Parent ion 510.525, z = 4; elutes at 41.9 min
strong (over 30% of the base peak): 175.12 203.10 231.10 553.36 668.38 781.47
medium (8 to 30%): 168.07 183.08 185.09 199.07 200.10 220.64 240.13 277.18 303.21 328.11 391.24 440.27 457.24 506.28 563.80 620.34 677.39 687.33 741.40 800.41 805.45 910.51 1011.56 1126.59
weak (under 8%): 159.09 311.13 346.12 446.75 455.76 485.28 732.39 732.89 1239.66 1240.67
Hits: {"TEAQKELLDTELDLHKR": "99%"}
Mods: none
Matched intensity: 85%
Backbone bonds with an ion: 14 of 16
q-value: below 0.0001
Measured neutral mass: 2038.071 Da
Marked peaks: y1 at 175.12, internal AQ at 200.10, a2 at 203.10, y3^2 at 220.64, b2 at 231.10, y4^2 at 277.18, y2 at 303.21, internal DTE-18 at 328.11, internal DTE at 346.12, y6^2 at 391.24, y3 at 440.27, y7-18^2 at 446.75, y7^2 at 455.76, internal EAQK at 457.24, y8^2 at 506.28, y4 at 553.36, y9^2 at 563.80, y10^2 at 620.34, y5 at 668.38, b6 at 687.33, y12-18^2 at 732.39, y12-17^2 at 732.89, y12^2 at 741.40, y6 at 781.47, b7 at 800.41, y13^2 at 805.45, y7 at 910.51, y8 at 1011.56, y9 at 1126.59, y10 at 1239.66, y10 M+1 at 1240.67

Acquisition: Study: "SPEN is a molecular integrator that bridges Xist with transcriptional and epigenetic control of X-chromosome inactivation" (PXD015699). Source species: Mus musculus. Recorded for this sample: material: nuclear extract; extract: GFP-trap immunoprecipitate. The peptides result from digestion with trypsin. Peptides were fragmented with HCD and the spectra were recorded on Q Exactive HF-X.